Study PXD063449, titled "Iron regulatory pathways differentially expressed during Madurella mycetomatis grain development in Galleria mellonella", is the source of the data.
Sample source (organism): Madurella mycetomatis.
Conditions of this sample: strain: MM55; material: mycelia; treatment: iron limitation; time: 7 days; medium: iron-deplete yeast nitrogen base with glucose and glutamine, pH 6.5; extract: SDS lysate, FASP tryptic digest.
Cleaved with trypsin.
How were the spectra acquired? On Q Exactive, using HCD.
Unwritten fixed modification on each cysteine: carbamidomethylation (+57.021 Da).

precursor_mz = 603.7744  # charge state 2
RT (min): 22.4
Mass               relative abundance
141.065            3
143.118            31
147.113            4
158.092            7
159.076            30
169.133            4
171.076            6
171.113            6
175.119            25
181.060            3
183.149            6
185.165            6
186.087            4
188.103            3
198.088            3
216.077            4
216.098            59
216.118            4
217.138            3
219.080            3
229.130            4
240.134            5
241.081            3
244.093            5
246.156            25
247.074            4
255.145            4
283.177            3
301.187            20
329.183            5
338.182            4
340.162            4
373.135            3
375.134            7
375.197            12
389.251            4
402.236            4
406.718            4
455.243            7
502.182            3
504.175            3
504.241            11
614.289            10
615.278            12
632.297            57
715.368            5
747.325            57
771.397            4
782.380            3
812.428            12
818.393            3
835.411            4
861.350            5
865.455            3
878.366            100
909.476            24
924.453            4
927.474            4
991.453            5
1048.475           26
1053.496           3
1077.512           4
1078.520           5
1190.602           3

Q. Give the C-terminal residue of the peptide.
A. Arginine, symbol R.

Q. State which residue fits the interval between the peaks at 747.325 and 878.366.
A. A difference of 131.041 is observed; it matches methionine (M), residue mass 131.040.

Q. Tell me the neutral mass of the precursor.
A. 1205.534 Da, where the mass equals 2 times (m/z − 1.00728).

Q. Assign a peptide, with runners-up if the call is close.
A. SAGIMDQEEAR 99%

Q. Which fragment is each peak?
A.
ion	m/z
b2-H2O	141.065
internal GI-CO	143.118
y1-NH3	158.092
b2	159.076
internal GI	171.113
y1	175.119
a3	188.103
b3-H2O	198.088
b3	216.098
internal MD-CO	219.080
y2-NH3	229.130
internal DQ	244.093
y2	246.156
internal MD	247.074
a4	301.187
b4	329.183
internal DQE	373.135
internal MDQ	375.134
y3	375.197
internal MDQE	504.175
y4	504.241
y5-H2O	614.289
y5-NH3	615.278
y5	632.297
y6	747.325
y7	878.366
y8	991.453
y9	1048.475

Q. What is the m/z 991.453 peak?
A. At m/z 991.453 the ion is y8, which denotes the last 8 residues (IMDQEEAR), charge 1+.

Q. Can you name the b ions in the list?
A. b2, b3 and b4.